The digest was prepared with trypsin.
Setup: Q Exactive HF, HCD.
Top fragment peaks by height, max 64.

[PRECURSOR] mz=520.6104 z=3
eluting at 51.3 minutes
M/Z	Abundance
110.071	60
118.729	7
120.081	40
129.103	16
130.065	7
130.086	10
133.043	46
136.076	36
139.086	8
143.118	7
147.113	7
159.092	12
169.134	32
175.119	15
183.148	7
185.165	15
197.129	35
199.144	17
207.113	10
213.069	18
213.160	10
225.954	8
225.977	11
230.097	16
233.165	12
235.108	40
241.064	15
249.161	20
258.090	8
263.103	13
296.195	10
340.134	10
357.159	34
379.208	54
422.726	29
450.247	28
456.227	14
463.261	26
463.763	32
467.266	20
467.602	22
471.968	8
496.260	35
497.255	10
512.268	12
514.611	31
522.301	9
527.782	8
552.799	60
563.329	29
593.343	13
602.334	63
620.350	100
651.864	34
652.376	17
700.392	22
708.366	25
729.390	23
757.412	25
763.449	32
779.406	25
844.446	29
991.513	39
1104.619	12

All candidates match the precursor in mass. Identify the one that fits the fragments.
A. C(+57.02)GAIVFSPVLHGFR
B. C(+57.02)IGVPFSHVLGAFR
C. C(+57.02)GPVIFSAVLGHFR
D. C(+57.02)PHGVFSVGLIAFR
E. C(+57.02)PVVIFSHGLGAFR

Answer E: C(+57.02)PVVIFSHGLGAFR. b and y ions with a match: 3 for A, 4 for B, 2 for C, 4 for D and 17 for E.

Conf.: 0.99
Assigned peaks: {"110.071": "immonium H", "120.081": "immonium F", "133.043": "a1", "169.134": "internal PV-CO", "175.119": "y1", "185.165": "internal VI-CO", "197.129": "internal PV", "199.144": "internal VV", "207.113": "internal FS-CO", "213.160": "internal VI", "230.097": "a2", "235.108": "internal FS", "258.090": "b2", "296.195": "internal PVV", "357.159": "b3", "379.208": "y7++", "422.726": "y8++", "450.247": "y4", "456.227": "b4", "467.266": "y13+++", "467.602": "y13+++ isotope", "496.260": "y9++", "514.611": "p-H2O+++", "552.799": "y10++", "563.329": "y5", "602.334": "y11++", "620.350": "y6", "651.864": "y12++", "700.392": "y13++", "757.412": "y7", "844.446": "y8", "991.513": "y9"}